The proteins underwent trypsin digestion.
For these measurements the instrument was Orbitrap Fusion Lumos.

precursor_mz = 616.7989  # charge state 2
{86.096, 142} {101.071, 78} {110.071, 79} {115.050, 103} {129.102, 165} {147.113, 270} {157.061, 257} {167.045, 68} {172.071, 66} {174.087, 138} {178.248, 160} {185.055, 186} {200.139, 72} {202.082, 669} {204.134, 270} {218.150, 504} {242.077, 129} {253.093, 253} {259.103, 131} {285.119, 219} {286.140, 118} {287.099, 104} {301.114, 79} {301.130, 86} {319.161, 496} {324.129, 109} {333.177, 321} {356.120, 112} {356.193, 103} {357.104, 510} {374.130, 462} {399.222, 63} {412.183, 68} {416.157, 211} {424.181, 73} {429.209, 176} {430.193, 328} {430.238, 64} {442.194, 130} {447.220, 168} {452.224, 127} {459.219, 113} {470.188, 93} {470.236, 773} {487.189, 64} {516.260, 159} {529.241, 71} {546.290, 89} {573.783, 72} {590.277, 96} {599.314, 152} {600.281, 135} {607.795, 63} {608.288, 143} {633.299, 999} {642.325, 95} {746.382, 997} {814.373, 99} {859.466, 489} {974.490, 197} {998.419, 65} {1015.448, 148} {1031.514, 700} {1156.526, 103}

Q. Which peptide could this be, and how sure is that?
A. SNGDILYHDAK
Estimated probability: 99%
Also possible: none in contention

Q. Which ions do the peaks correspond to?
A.
y5: 633.299
y6: 746.382
y4: 470.236
y9: 1031.514
b2: 202.082
b4-NH3: 357.104
y2: 218.150
y7: 859.466
b4: 374.130
y3: 333.177
y1: 147.113
int HD: 253.093
int YHD: 416.157
y8: 974.490
b2-NH3: 185.055
y1-H2O: 129.102
y9++: 516.260
b9: 1015.448
precursor-NH3++: 608.288
immonium L/I: 86.096
a2: 174.087
b3: 259.103
b3-NH3: 242.077
y4-H2O: 452.224
int GDI: 286.140
b4-H2O: 356.120
int HDA: 324.129
int NGD: 287.099
b5-NH3: 470.188
int YH: 301.130
immonium H: 110.071
y2-H2O: 200.139
int LYHD: 529.241
int NG: 172.071
b9-NH3: 998.419
y7++: 430.238
precursor-H2O++: 607.795
int GDIL: 399.222

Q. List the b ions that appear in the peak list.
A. b2, b3, b4 and b9.

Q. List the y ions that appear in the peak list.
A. y1, y2, y3, y4, y5, y6, y7, y8 and y9.

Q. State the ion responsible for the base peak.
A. The ion at m/z 633.299 is y5, corresponding to the last 5 residues (YHDAK), charge 1+.

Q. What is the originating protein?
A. Tricorn protease homolog (CUB97_03705, A0A2M8M8C2), residues 168 to 178 (other genes whose proteins hold it: 13).